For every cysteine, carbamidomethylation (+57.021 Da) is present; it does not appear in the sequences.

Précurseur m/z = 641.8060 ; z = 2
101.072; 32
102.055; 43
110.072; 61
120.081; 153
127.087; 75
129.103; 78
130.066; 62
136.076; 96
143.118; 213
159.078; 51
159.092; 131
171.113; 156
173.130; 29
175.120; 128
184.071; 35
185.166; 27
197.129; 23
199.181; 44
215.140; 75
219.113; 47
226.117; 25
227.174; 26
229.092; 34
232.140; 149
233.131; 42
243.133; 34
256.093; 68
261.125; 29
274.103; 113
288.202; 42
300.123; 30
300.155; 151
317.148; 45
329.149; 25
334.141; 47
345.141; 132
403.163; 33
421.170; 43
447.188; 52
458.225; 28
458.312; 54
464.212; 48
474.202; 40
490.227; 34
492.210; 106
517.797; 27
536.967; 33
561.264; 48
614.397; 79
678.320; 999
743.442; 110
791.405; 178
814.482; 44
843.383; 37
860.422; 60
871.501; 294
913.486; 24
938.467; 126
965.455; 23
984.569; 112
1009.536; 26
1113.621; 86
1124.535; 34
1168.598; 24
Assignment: ASDAFIPSFDGR
Chance of being right: 0.99
Modified residues: none
Theoretical neutral mass: 1281.5990 Da
Cleavages seen: 7 of 11
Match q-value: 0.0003
Protein: site-specific DNA-methyltransferase (adenine-specific) (PA2735, Q9I0A7)
Residues: 679-690
Observed mass: 1281.597 Da
Residues whose order the peaks leave open: A1-S2, P7-D10
Identified fragments:
- 120.081: immonium F
- 159.078: b2
- 175.120: y1
- 219.113: int(AF)
- 232.140: y2
- 256.093: b3-H2O
- 274.103: b3
- 317.148: a4
- 334.141: int(DAF)
- 345.141: b4
- 421.170: int(SDAF)
- 447.188: int(PSFD)
- 464.212: a5
- 474.202: b5-H2O
- 492.210: b5
- 678.320: y6
- 791.405: y7
- 938.467: y8
- 1124.535: y10

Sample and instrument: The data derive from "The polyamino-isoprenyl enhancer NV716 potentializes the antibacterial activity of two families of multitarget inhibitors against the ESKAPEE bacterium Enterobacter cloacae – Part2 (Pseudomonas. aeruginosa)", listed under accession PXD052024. Species of origin: Pseudomonas aeruginosa BWHPSA046. Protease: trypsin. Instrument for these spectra: Q Exactive Plus. Note that fragments of known charge are reported as if singly charged.